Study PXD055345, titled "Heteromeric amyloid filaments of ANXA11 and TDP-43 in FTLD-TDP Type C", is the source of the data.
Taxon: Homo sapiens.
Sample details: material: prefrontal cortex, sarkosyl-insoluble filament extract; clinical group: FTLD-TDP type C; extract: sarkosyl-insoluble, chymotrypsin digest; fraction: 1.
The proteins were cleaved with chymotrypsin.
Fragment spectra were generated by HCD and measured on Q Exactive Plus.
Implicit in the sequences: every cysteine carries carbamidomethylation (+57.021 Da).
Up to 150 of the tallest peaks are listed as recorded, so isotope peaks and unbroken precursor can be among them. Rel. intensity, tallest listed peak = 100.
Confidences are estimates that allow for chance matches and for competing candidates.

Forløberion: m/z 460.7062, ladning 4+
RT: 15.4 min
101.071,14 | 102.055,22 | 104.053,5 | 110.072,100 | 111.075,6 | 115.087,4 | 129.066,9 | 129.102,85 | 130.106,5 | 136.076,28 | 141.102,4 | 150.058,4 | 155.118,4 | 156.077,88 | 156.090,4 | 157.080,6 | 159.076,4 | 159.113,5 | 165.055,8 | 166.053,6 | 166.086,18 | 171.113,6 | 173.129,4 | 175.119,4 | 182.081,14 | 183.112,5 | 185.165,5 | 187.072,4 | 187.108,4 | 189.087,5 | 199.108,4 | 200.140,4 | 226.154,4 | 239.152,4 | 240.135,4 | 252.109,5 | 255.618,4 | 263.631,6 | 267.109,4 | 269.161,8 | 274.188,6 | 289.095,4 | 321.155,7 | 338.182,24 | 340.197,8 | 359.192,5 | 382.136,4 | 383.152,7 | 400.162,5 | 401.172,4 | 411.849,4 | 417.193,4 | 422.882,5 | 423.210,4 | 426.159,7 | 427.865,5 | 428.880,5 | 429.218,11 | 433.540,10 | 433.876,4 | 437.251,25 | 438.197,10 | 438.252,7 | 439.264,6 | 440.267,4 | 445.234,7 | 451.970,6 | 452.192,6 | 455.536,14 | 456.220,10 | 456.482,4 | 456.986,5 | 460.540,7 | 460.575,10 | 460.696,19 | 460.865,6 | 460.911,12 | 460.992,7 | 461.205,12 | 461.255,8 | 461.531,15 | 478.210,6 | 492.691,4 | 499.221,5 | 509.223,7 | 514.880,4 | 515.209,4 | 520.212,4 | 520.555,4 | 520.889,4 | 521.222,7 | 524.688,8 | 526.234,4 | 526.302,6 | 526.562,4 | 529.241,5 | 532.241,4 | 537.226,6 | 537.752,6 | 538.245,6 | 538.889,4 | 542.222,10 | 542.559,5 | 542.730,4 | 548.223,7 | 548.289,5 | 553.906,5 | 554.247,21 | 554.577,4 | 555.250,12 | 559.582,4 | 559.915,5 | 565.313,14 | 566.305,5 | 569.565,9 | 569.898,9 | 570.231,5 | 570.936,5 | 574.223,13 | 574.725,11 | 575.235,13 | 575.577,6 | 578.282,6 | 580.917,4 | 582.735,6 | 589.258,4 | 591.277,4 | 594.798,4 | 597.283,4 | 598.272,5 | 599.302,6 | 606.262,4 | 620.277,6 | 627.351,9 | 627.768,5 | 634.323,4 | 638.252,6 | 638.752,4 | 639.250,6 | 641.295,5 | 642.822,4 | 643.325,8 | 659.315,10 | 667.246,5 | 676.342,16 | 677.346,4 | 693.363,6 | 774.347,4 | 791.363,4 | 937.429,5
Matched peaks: y1+ = 182.081, y2+ = 338.182, y3+ = 437.251, y4+ = 565.313, y5+ = 693.363, y7+ = 937.429, y8++ = 537.752, y11+++ = 499.221, y13+++ = 580.917, b7++ = 452.192, b9++ = 574.223, b9+++ = 383.152, b10++ = 638.252, y2-NH3+ = 321.155, y4-NH3+ = 548.289, y5-NH3+ = 676.342, y6-NH3+ = 791.363, y8-NH3++ = 529.241, y9-H2O++ = 597.283, internal-HED = 382.136, immonium Q = 101.071, immonium E = 102.055, immonium M = 104.053, immonium H = 110.072, immonium Y = 136.076, immonium H isotope = 111.075, y3+ isotope = 438.252, b9++ isotope = 574.725, b10++ isotope = 638.752, b10++ 2nd isotope = 639.250, y5-NH3+ isotope = 677.346
Suggested sequence: VMNHM[Oxidation]HHEDQQVRY, probability 0.55; VM[Oxidation]NHMHHEDQQVRY, probability 0.40
Protein match: V-type proton ATPase subunit H (ATP6V1H, Q9UI12)